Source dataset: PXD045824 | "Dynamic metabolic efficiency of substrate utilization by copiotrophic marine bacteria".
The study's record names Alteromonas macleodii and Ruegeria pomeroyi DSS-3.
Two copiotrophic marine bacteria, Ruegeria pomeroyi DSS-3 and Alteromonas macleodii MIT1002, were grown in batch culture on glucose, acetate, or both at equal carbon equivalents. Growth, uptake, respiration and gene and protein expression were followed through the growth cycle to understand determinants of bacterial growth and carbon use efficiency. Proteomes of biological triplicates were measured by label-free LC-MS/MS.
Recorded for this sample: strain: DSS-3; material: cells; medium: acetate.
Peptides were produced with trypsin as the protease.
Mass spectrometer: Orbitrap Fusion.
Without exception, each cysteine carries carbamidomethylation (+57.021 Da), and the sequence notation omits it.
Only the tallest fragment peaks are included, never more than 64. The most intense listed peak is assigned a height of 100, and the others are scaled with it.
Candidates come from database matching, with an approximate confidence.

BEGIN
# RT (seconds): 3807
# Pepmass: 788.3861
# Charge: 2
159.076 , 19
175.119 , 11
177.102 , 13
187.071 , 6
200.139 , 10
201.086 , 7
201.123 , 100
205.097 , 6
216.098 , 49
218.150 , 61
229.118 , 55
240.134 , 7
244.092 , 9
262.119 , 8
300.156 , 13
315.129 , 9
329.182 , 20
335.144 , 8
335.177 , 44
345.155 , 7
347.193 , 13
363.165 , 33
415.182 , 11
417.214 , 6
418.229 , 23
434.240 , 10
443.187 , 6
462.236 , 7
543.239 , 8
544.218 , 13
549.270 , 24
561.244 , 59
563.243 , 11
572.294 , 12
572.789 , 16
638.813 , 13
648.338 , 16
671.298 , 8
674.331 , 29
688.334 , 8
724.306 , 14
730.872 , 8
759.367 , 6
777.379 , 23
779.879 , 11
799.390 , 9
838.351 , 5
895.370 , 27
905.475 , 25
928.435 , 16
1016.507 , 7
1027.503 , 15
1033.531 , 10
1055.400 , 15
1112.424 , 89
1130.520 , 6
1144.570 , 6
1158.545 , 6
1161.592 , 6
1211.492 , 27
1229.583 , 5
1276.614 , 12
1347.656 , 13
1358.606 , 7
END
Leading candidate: DIADQQKEVMAEAK [very strong]
Modifications: none | Formula: C65H110N18O25S | Monoisotopic mass: 1574.7610 Da | Organism: Ruegeria pomeroyi | Precursor neutral mass: 1574.758 Da
Assignments: 218.150 is y2 +AK | 347.193 is y3 +E | 418.229 is y4 +A | 549.270 is y5 +M | 648.338 is y6 +V | 777.379 is y7 +E | 905.475 is y8 +K | 1033.531 is y9 +Q | 1161.592 is y10 +Q | 1276.614 is y11 +D | 638.813 is y11++ | 1347.656 is y12 +A | 674.331 is y12++ | 730.872 is y13++ +I | 229.118 is b2 +DI | 300.156 is b3 +A | 415.182 is b4 +D | 543.239 is b5 +Q | 671.298 is b6 +Q | 799.390 is b7 +K | 928.435 is b8 +E | 1027.503 is b9 +V | 1158.545 is b10 +M | 1229.583 is b11 +A | 200.139 is y2-H2O | 329.182 is y3-H2O | 759.367 is y7-H2O | 1016.507 is y9-NH3 | 1144.570 is y10-NH3 | 572.294 is y10-H2O++ | 572.789 is y10-NH3++ | 201.123 is a2 | 779.879 is prec-NH3++ | 187.071 is AD internal | 201.086 is AE internal | 244.092 is DQ internal | 315.129 is ADQ internal | 443.187 is ADQQ internal
Looks chimeric with: TGGFVGCGNYPECR (2+, m/z 787.33): 159.076 is b2 | 175.119 is y1 | 216.098 is b3 | 363.165 is b4 | 462.236 is b5 | 561.244 is y4 | 724.306 is y5 | 838.351 is y6 | 895.370 is y7 | 1055.400 is y8 | 1112.424 is y9 | 1211.492 is y10